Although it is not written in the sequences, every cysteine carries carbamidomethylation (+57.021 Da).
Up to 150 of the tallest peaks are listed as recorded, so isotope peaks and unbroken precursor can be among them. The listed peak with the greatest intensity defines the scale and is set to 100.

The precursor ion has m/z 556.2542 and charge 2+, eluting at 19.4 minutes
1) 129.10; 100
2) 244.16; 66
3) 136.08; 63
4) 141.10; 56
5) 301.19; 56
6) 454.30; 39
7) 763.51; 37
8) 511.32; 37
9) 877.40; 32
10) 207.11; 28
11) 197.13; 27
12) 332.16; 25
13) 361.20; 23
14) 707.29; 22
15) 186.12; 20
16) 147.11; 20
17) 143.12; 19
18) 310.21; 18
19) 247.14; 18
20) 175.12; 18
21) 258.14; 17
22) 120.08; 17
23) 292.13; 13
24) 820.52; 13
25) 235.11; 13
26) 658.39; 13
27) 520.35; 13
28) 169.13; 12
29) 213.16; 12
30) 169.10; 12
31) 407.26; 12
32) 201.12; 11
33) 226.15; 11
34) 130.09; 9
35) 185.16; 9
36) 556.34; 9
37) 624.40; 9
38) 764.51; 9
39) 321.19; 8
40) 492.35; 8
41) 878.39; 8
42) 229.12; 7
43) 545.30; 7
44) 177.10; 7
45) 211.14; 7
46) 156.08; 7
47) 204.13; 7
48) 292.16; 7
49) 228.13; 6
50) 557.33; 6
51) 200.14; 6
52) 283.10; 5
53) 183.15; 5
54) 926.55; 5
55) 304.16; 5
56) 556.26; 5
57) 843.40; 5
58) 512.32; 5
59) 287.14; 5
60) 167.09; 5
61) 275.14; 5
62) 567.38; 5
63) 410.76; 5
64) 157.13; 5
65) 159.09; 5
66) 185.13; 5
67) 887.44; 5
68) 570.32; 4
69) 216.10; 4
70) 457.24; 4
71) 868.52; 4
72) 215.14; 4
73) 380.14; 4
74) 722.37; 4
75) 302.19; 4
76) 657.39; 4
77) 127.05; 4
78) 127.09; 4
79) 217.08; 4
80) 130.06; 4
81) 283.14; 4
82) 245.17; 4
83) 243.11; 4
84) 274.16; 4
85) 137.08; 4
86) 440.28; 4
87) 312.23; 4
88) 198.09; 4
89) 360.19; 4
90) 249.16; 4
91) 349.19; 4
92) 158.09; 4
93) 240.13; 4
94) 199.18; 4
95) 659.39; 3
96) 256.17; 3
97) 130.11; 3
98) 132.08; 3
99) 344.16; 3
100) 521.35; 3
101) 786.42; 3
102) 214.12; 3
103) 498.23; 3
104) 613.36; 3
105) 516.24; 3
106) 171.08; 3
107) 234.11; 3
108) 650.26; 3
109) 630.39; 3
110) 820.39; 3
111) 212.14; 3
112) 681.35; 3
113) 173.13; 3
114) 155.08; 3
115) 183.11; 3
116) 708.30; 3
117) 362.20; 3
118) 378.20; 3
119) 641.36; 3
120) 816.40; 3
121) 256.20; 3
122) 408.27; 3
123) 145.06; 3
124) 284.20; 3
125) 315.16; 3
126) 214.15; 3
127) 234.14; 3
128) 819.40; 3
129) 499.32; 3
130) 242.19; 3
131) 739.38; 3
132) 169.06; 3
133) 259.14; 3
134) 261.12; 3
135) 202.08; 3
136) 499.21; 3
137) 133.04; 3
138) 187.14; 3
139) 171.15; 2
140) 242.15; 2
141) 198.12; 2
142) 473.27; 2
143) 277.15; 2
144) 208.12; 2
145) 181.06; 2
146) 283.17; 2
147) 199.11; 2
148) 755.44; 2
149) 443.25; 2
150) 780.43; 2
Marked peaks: no ion series assigned
Best hit: no peptide assigned

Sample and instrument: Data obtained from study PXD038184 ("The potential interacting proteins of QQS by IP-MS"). The specimen is from Arabidopsis thaliana. The sample: material: anthers; time: flower stage 12-15; extract: immunoprecipitate. The protease used was trypsin. Spectra were recorded on LTQ using HCD fragmentation.